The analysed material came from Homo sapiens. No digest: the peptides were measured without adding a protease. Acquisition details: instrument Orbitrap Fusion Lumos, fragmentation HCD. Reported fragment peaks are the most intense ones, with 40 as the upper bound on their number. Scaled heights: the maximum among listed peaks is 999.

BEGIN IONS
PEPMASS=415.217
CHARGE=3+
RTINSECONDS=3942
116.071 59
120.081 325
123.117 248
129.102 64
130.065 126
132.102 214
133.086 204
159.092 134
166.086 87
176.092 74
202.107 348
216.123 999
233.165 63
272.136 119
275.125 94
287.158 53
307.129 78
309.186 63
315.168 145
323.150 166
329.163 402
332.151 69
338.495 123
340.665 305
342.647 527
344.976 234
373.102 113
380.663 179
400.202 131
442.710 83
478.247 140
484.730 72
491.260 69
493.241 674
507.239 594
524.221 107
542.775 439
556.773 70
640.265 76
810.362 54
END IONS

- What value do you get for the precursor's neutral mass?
  Neutral mass: 1242.629 Da; formula: (m/z − 1.00728) × 3.

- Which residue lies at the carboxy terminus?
  Leucine or isoleucine, L/I.

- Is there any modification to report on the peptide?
  No, none to report.

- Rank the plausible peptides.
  {"RDHDRFWVL": 0.99}

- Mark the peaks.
  132.10 → y1
272.14 → b2
524.22 → b4
340.67 → b5^2
507.24 → b7^2
556.77 → b8^2
478.25 → y7-17^2
332.15 → b5-17^2
810.36 → b6-17
120.08 → immonium F
159.09 → immonium W

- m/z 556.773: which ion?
  That peak, m/z 556.773, is b8^2: the first 8 residues (RDHDRFWV), charge 2+.